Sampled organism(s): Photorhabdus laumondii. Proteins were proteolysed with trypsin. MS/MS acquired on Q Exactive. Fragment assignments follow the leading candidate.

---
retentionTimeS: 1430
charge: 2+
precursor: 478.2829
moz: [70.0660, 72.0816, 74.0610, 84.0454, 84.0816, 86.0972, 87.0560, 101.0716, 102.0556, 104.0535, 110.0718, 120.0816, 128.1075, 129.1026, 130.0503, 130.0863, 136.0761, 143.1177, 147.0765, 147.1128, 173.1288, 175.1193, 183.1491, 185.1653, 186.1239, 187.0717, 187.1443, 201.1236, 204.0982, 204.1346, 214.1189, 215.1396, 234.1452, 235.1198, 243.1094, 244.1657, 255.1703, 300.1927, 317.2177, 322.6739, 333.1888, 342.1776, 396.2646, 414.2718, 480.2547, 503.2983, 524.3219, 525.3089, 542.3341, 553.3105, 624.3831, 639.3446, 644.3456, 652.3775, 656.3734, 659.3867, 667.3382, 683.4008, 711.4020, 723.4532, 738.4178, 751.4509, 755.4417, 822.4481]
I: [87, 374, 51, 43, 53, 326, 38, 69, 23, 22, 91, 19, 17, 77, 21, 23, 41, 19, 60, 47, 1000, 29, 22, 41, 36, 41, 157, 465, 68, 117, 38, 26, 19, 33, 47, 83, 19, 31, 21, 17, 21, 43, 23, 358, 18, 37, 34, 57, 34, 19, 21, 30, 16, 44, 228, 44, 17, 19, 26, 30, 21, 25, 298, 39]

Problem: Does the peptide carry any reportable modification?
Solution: No, there is none to report.

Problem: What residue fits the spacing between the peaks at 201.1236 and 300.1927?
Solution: Difference 99.0691, in line with valine (V) (residue mass 99.0684).

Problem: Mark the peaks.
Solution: y1+ +K at 147.1128, y2+ +G at 204.1346, y3+ +L at 317.2177, y4+ +P at 414.2718, y5+ +Q at 542.3341, y6+ +N at 656.3734, y7+ +V at 755.4417, b2+ +SL at 201.1236, b3+ +V at 300.1927, b6+ +NQP at 639.3446, y1-H2O+ at 129.1026, y1-NH3+ at 130.0863, y2-H2O+ at 186.1239, y4-H2O+ at 396.2646, y5-NH3+ at 525.3089, y7-NH3+ at 738.4178, a2+ at 173.1288, internal VN at 214.1189, internal NQ at 243.1094, internal VNQ at 342.1776, P immonium at 70.0660, V immonium at 72.0816, Q-NH3 immonium at 84.0454, K-NH3 immonium at 84.0816, L/I immonium at 86.0972, N immonium at 87.0560, Q immonium at 101.0716

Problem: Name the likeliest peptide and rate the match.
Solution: SLVNQPLGK (prob. 0.99)

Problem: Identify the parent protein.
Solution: DNA-directed RNA polymerase subunit beta' (rpoC, Q7N9A3), residues 590 to 598.

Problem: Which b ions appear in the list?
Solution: b2, b3 and b6.

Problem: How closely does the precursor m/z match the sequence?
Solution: The calculated m/z is 478.2822, so the error is +1.5 ppm.